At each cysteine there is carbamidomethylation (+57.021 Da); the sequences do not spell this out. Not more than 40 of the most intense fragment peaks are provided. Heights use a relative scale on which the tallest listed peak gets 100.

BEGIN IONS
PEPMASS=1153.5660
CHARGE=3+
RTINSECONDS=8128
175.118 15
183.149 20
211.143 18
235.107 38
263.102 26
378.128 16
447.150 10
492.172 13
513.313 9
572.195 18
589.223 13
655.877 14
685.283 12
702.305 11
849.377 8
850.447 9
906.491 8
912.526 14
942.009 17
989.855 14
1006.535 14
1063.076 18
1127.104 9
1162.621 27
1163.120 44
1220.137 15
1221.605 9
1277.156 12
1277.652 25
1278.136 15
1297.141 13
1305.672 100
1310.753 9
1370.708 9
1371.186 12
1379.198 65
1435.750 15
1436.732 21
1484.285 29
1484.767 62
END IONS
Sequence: DFDNPLFGNDAQLEALCLDRLEGTGLAPQLR (high)
Modifications: only the fixed ones | Chemical formula: C150H236N42O50S | Theoretical neutral mass: 3457.6936 Da | Precursor error: -5.0 ppm | Explained intensity: 80% | Cleavages seen: 18 of 30 | Protein: Aminoglycoside phosphotransferase domain-containing protein (SPO3464, Q5LMU8) | Taxon: Ruegeria pomeroyi | Measured neutral mass: 3457.676 Da | Order not fixed by the main ion series: D1-F2, L16-D19, R20-E22, G23-A27, P28-L30
What each peak is: 175.118 [y1]; 183.149 [int PL-CO]; 211.143 [int PL]; 235.107 [a2]; 263.102 [b2]; 378.128 [b3]; 492.172 [b4]; 513.313 [y4]; 572.195 [b5-NH3]; 589.223 [b5]; 655.877 [y12++]; 685.283 [b6-NH3]; 702.305 [b6]; 849.377 [b7]; 906.491 [y16++]; 912.526 [y9]; 942.009 [y17++]; 1006.535 [y18++]; 1063.076 [y19++]; 1127.104 [y20++]; 1162.621 [y21++]; 1163.120 [y21++ 13C]; 1220.137 [y22++]; 1277.156 [y23++]; 1277.652 [y23++ 13C]; 1297.141 [y24-NH3++]; 1305.672 [y24++]; 1310.753 [y12]; 1379.198 [y25++]; 1435.750 [y26++]; 1484.285 [y27++]

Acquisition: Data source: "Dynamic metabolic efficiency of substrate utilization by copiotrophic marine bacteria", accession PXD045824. Species listed for the study: Alteromonas macleodii and Ruegeria pomeroyi DSS-3. Sample details: strain: DSS-3; material: cells; medium: glucose + acetate. Proteins were proteolysed with trypsin. Recorded on Orbitrap Fusion.